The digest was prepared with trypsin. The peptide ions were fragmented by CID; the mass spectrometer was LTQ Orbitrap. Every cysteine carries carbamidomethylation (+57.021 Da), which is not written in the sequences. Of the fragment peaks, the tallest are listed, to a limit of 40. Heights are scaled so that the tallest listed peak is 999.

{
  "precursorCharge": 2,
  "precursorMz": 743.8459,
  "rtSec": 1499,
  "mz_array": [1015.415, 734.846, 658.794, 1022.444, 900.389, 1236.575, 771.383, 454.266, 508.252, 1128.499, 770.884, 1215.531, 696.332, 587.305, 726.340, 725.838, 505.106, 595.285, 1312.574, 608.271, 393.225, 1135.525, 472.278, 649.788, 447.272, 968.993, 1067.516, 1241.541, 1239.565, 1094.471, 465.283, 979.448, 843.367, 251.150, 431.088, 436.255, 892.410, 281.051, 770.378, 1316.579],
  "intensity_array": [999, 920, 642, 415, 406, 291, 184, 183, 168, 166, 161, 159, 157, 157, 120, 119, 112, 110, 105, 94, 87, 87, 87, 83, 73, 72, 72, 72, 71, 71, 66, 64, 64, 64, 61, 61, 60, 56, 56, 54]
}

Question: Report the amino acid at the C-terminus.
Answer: Arginine, written R.

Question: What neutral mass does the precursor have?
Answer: (m/z − 1.00728) × 2 = 1485.677 Da.

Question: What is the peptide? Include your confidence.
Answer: AVTSIDGM[+15.9949]TSDFAR
P(correct): 0.99
Runners-up: none close

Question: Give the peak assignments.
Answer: y3 393.225; y4 508.252; y5 595.285; y6 696.332; y7 843.367; y8 900.389; y9 1015.415; y10 1128.499; y11 1215.531; y11 2+ 608.271; y12 1316.579; y12 2+ 658.794; b5 472.278; b6 587.305; b9 892.410; b10 979.448; b11 1094.471; b12 1241.541; b13 1312.574; y12-H2O 2+ 649.788; b5-H2O 454.266; precursor-H2O 2+ 734.846

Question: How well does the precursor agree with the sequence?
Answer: Theoretical m/z = 743.8458, thus error = +0.2 ppm.

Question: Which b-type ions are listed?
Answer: b5, b6, b9, b10, b11, b12 and b13.

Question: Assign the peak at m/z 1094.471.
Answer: Ion: b11. m/z: 1094.471. Corresponds to the first 11 residues (AVTSIDGMTSD), charge 1+.